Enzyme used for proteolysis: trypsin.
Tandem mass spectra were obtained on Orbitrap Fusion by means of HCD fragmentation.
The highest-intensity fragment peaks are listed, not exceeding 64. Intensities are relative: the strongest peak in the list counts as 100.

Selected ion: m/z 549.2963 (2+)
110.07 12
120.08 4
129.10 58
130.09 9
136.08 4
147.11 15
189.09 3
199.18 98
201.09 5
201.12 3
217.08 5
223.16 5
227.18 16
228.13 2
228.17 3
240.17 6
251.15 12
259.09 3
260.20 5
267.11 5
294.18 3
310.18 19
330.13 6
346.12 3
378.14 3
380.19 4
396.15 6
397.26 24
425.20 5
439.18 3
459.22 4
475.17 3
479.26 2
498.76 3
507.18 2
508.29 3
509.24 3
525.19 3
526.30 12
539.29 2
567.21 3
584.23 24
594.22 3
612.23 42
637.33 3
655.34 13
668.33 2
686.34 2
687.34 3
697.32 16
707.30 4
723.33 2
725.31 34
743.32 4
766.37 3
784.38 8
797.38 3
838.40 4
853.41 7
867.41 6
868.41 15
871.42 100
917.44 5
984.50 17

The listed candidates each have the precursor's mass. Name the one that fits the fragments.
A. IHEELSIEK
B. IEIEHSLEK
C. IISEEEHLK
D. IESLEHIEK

The answer is C.

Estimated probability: 99%
Ion assignments:
871.42,y7
199.18,a2
129.10,y1-H2O
397.26,y3
984.50,y8
227.18,b2
147.11,y1
655.34,y5
110.07,immonium H
251.15,int. HL
526.30,y4
130.09,y1-NH3
784.38,y6
853.41,y7-H2O
396.15,int. EEH
267.11,int. EH
260.20,y2
217.08,int. SE
223.16,int. HL-CO
838.40,b7
380.19,int. EHL
378.14,int. EEH-H2O
189.09,int. SE-CO
259.09,int. EE
508.29,y4-H2O
475.17,int. SEEE
637.33,y5-H2O
346.12,int. SEE
201.12,int. IS
525.19,int. EEEH
509.24,int. EEHL
766.37,y6-H2O